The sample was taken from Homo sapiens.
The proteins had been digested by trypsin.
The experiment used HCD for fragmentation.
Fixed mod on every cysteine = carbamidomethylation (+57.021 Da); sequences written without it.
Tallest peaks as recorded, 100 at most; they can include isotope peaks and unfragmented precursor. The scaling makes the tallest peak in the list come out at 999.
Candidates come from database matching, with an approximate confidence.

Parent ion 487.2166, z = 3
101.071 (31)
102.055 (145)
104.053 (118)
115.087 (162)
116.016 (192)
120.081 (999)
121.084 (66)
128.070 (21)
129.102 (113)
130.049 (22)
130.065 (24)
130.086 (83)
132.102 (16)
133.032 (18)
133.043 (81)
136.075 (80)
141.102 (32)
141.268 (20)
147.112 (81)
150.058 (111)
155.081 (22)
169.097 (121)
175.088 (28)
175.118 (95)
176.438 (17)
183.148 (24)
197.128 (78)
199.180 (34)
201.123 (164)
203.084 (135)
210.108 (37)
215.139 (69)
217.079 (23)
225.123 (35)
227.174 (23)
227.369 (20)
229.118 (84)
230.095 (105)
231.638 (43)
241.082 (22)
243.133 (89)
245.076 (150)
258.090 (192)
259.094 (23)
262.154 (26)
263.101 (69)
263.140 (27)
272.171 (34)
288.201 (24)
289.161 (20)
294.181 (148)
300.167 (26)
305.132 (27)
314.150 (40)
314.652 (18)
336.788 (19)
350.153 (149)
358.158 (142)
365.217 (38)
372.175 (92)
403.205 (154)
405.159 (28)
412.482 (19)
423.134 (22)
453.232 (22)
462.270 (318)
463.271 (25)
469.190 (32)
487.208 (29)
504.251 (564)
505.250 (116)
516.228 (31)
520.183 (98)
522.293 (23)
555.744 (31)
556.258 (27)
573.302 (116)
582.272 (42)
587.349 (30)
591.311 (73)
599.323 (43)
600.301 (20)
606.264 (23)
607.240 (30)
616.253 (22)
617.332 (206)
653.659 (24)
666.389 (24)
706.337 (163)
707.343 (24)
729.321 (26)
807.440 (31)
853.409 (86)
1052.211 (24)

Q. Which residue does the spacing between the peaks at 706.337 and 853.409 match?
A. Gap of 147.072 observed, consistent with residue mass 147.068 for phenylalanine (F).

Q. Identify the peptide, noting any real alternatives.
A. MAFPCFDEPAFK
Confidence in the match: confident
Also possible: none

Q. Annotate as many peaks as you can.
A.
102.055	immonium E
104.053	immonium M
120.081	immonium F
121.084	immonium F+i
129.102	y1-H2O
130.086	y1-NH3
133.043	immonium C(cam)
147.112	y1
175.088	a2
203.084	b2
231.638	y4^2
294.181	y2
350.153	b3
365.217	y3
405.159	int. FPC
423.134	int. CFD
462.270	y4
463.271	y4+i
520.183	int. PCFD
555.744	y9^2
573.302	y5-H2O
591.311	y5
607.240	b5
706.337	y6
707.343	y6+i
853.409	y7

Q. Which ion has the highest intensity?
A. The ion immonium F accounts for m/z 120.081: the immonium ion of phenylalanine.

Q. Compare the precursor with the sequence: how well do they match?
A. From the calculated m/z, 487.2177, an error of -2.2 ppm follows.

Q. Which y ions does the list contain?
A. y1, y2, y3, y4, y5, y6, y7 and y9.

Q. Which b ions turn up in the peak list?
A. b2, b3 and b5.